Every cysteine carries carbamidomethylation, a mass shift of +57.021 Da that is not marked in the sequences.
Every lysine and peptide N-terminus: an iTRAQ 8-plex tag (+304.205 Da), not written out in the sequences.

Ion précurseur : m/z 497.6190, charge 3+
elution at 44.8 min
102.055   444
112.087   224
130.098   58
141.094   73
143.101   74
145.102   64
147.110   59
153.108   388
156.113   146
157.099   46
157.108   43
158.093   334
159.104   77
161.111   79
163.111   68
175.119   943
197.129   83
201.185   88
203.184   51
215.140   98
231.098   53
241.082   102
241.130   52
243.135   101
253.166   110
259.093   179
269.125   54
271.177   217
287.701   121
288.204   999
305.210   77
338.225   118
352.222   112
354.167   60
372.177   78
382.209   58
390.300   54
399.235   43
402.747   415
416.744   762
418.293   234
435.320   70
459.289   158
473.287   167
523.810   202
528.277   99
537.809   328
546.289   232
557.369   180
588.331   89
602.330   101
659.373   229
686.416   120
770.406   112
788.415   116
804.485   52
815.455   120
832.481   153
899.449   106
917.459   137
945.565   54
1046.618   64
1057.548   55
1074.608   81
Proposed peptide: LREEIEELR [near certain]
Mods: only the fixed ones | Formula: C57[13C]7H111N18[15N]O21 | Mass error: -3.7 ppm | Intensity explained: 74% | From protein: General vesicular transport factor p115 (Uso1, P41542) | Protein positions: 735-743 | Residues the ladder does not order: none
Assignments:
102.055   444 Imm-E
112.087   224 Imm-R-17
130.098   58 ?
141.094   73 ?
143.101   74 ?
145.102   64 ?
147.110   59 ?
153.108   388 ?
156.113   146 ?
157.099   46 ?
157.108   43 y1-18
158.093   334 y1-17
159.104   77 ?
161.111   79 ?
163.111   68 ?
175.119   943 y1
197.129   83 ?
201.185   88 ?
203.184   51 ?
215.140   98 internal EI-28
231.098   53 internal EE-28
241.082   102 internal EE-18
241.130   52 ?
243.135   101 internal EI
253.166   110 ?
259.093   179 internal EE
269.125   54 ?
271.177   217 y2-17
287.701   121 b2^2
288.204   999 y2
305.210   77 whole tag
338.225   118 ?
352.222   112 b3^2
354.167   60 internal EEI-18
372.177   78 internal EEI
382.209   58 ?
390.300   54 a1
399.235   43 y3-18
402.747   415 ?
416.744   762 b4^2
418.293   234 b1
435.320   70 ?
459.289   158 ?
473.287   167 b5^2
523.810   202 ?
528.277   99 y4-18
537.809   328 b6^2
546.289   232 y4
557.369   180 b2-17
588.331   89 ?
602.330   101 b7^2
659.373   229 y5
686.416   120 b3-17
770.406   112 y6-18
788.415   116 y6
804.485   52 a4
815.455   120 b4-17
832.481   153 b4
899.449   106 y7-18
917.459   137 y7
945.565   54 b5
1046.618   64 a6
1057.548   55 ?
1074.608   81 b6

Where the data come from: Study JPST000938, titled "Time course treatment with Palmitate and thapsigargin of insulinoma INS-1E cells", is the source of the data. Sample organism: Rattus rattus. The sample: material: INS-1E insulinoma cells; strain: INS-1E. The peptides come from proteins digested with trypsin. Instrument and fragmentation method: LTQ Orbitrap Velos, HCD.